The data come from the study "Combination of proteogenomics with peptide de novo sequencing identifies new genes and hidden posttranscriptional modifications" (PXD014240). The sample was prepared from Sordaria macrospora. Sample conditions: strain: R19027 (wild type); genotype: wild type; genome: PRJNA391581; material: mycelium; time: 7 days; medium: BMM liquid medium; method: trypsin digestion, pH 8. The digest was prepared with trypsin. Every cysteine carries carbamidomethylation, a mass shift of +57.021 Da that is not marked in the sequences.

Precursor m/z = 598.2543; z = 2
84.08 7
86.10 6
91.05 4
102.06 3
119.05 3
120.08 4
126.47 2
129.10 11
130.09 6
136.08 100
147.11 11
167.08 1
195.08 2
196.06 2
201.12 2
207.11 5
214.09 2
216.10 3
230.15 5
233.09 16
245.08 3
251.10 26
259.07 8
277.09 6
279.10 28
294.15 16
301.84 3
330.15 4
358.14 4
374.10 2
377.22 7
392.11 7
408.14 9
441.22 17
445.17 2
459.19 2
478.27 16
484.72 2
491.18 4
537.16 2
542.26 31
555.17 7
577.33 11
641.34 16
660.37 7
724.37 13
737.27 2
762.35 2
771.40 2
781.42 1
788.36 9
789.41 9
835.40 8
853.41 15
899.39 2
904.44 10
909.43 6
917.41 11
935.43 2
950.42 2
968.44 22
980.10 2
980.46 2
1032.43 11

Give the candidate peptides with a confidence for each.
YDEM[+15.9949]VTFM[+15.9949]K
Match confidence: very high, 99%

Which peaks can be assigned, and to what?
84.08 -> K-NH3 immonium, 102.06 -> E immonium, 120.08 -> F immonium, 129.10 -> y1-H2O, 130.09 -> y1-NH3, 136.08 -> Y immonium, 147.11 -> y1, 201.12 -> int VT, 230.15 -> y2-CH4SO, 245.08 -> int DE, 251.10 -> a2, 259.07 -> int EM[+15.9949]-H2O, 277.09 -> int EM[+15.9949], 279.10 -> b2, 294.15 -> y2, 374.10 -> int DEM[+15.9949]-H2O, 377.22 -> y3-CH4SO, 392.11 -> int DEM[+15.9949], 408.14 -> b3, 441.22 -> y3, 478.27 -> y4-CH4SO, 491.18 -> b4-CH4SO, 537.16 -> b4-H2O, 542.26 -> y4, 555.17 -> b4, 577.33 -> y5-CH4SO, 641.34 -> y5, 724.37 -> y6-CH4SO, 737.27 -> b6-H2O, 788.36 -> y6, 853.41 -> y7-CH4SO, 899.39 -> y7-H2O, 917.41 -> y7, 968.44 -> y8-CH4SO, 1032.43 -> y8

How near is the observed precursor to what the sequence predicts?
Calculation gives m/z 598.2541, hence an error of +0.3 ppm.

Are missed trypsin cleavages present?
No site was missed.